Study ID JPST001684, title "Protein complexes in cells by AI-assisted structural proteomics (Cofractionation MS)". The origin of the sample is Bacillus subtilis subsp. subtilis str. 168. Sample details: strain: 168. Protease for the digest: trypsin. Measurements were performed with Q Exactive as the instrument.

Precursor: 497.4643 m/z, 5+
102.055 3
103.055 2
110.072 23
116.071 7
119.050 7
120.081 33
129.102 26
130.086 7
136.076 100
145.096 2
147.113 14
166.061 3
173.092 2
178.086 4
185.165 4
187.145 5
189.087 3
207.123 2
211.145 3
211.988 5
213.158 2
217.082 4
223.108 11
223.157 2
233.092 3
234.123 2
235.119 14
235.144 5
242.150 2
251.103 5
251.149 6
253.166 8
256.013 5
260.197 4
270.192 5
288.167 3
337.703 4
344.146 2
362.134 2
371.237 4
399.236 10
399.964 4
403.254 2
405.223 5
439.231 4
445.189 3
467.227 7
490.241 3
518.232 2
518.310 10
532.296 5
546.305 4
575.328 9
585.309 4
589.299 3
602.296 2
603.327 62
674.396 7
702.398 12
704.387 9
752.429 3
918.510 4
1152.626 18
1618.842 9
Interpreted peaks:
ion	m/z
y1	147.113
y2	260.197
y3	403.254
y4	532.296
y6	704.387
y8	918.510
y10	1152.626
y14	1618.842
b2	270.192
b3	399.236
b4	546.305
b5	603.327
b6	702.398
y1-H2O	129.102
y1-NH3	130.086
b2-NH3	253.166
b5-H2O	585.309
b10-NH3^2	589.299
a3	371.237
a4	518.310
a5	575.328
a6	674.396
int TA-CO	145.096
int TA	173.092
int SE-CO	189.087
int HP-CO	207.123
int SE	217.082
int YS-CO	223.108
int LH-CO	223.157
int YS-H2O	233.092
int HP	235.119
int YS	251.103
int LH	251.149
int AEE(me)	344.146
int FGVY	467.227
int REFG	490.241
immonium E	102.055
immonium H	110.072
immonium F	120.081
immonium Y	136.076
Match: IREFGVYSELHPHTLTAEE(me)IK
How sure: likely, 75%
Other contenders: IREFGVYSELHPHTLTAE(me)EIK [long shot, 15%]
From protein: GMP synthase [glutamine-hydrolyzing] (guaA, P29727) | Position in protein: 26-46 | Taxon: Bacillus subtilis | Precursor neutral mass: 2482.285 Da